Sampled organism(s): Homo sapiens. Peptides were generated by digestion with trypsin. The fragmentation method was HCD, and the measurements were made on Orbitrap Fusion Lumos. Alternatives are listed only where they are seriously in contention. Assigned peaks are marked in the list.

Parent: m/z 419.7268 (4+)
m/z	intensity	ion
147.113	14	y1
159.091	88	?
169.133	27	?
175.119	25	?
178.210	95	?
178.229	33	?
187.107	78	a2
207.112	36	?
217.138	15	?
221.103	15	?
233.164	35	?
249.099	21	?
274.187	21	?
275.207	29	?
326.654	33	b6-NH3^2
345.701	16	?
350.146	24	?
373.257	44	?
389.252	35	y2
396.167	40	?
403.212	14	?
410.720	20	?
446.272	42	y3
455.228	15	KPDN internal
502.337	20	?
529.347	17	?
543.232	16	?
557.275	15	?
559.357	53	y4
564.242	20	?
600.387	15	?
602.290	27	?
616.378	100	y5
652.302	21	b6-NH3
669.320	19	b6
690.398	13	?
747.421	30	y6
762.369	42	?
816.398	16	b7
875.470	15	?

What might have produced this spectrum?
DVKPDNFLMGLGK[+114.0429]K (prob. 0.99)